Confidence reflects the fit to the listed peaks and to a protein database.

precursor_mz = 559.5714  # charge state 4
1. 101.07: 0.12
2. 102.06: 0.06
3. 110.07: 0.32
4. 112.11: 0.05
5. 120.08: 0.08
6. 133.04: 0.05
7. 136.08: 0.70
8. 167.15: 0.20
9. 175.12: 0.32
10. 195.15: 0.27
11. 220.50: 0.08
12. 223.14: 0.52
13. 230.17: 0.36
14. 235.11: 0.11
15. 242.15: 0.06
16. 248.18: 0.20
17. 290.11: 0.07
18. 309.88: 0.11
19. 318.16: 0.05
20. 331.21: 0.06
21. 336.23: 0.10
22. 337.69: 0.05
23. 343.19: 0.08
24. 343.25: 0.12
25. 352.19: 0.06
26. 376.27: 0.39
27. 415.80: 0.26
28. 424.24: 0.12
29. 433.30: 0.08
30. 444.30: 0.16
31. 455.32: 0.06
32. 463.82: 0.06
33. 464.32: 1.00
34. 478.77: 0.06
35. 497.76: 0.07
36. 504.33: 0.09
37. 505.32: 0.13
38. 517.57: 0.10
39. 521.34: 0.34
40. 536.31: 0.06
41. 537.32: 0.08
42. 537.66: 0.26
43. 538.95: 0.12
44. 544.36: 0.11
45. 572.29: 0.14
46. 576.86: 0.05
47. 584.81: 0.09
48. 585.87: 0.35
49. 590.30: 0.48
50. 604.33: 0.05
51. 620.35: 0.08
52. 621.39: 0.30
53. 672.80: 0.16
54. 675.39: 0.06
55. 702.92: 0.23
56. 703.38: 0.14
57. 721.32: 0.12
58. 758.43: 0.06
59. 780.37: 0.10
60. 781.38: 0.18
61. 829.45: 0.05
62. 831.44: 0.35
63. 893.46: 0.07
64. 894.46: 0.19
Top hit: (tmt)-SDGTIQYAENPPK(tmt)K(tmt)
Probability correct: 0.99
Share of listed intensity explained: 52%
Bonds covered: 9 of 13
Protein match: Alpha-1,4-glucan:maltose-1-phosphate maltosyltransferase (glgE, A0ABX6NFE2)
Residues: 327-340
Neutral mass: 2234.256 Da
Order taken from the database: S1-T4, P12-K13
Identified fragments: 101.07 = imm(Q), 102.06 = imm(E), 136.08 = imm(Y), 230.17 = tag ion, 235.11 = internal YA, 242.15 = internal IQ, 309.88 = y4+++, 376.27 = y1, 415.80 = y3++, 455.32 = internal PK(tmt), 464.32 = y4++, 521.34 = y5++, 572.29 = b4-H2O, 576.86 = y6-H2O++, 585.87 = y6++, 590.30 = b4, 621.39 = y7++, 675.39 = a5, 702.92 = y8++, 703.38 = b5, 758.43 = y9-NH3++, 831.44 = b6

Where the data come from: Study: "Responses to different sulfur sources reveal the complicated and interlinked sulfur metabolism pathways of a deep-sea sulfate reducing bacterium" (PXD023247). Sample from Oceanidesulfovibrio marinus. Recorded for this sample: run type: fraction series; strain: CS1; material: cells. Protease: trypsin. Which instrument and fragmentation? Q Exactive Plus and HCD.